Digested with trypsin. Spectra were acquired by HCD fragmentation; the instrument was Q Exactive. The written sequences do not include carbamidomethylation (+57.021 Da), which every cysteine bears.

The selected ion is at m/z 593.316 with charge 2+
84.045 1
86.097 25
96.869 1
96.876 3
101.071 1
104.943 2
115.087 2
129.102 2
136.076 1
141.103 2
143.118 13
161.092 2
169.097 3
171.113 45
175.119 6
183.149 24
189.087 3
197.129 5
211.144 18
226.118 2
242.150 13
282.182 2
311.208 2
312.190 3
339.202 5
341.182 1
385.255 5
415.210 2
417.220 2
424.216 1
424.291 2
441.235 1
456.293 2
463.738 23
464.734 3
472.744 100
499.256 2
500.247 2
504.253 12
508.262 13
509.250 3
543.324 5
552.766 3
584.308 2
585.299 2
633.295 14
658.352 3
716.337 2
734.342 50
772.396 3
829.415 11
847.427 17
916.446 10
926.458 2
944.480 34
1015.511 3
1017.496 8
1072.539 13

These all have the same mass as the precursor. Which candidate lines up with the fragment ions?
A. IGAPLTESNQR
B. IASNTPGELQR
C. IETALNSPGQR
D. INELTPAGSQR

Choice A, IGAPLTESNQR.

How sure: almost certain
Interpreted peaks: y8^2 at 472.744, y6 at 734.342, b2 at 171.113, y8 at 944.480, immonium L/I at 86.097, internal-PL-CO at 183.149, y8-H2O^2 at 463.738, internal-PL at 211.144, y7 at 847.427, y5 at 633.295, y9^2 at 508.262, y10 at 1072.539, a2 at 143.118, b3 at 242.150, y4 at 504.253, y7-H2O at 829.415, y1 at 175.119, b4 at 339.202, internal-AP at 169.097, internal-PLT at 312.190, y9 at 1015.511, internal-GAP at 226.118, y3 at 417.220, internal-AP-CO at 141.103, y7-H2O^2 at 415.210, a4 at 311.208, prec-H2O^2 at 584.308, y6-H2O at 716.337, y9-H2O^2 at 499.256, internal-APL at 282.182, immonium Q at 101.071, y7^2 at 424.216, internal-PLTE at 441.235, immonium E-H2O at 84.045